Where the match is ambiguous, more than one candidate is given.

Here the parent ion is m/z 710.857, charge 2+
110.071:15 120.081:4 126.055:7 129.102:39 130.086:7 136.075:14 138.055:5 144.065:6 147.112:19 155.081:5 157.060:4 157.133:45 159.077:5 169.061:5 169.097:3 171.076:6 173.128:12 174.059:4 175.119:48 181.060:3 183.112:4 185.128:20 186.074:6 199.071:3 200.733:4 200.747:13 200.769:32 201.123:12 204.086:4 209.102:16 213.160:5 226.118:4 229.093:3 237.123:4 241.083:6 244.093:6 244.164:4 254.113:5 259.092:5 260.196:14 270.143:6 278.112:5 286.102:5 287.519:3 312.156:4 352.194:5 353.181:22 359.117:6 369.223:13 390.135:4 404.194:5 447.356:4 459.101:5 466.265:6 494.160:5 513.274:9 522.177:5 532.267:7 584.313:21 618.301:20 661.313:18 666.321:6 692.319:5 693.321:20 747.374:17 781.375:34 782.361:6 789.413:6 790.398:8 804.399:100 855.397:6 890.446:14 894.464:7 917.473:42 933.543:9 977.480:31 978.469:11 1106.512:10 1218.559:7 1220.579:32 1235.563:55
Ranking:
* VTSSEIGYAGSPPR | 0.99
Modified residues: none; Elemental formula: C61H97N17O22; Calculated monoisotopic mass: 1419.6994 Da; Share of listed intensity explained: 34%; Bonds covered: 9 of 13; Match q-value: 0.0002; Protein's organism: Apis mellifera; Measured neutral mass: 1419.699 Da; Order not shown by the fragments: S3-E5, G10-S11
Ion assignments: {"136.075": "immonium Y", "173.128": "a2", "175.119": "y1", "183.112": "b2-H2O", "201.123": "b2", "270.143": "b3-H2O", "352.194": "y3-NH3", "369.223": "y3", "513.274": "y5", "584.313": "y6", "661.313": "y13++", "747.374": "y7", "804.399": "y8", "917.473": "y9", "1220.579": "y12"}

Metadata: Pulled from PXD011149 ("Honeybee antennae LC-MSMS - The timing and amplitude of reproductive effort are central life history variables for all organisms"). The sample originates from Apis mellifera. The digesting enzyme was trypsin. Source instrument: Q Exactive.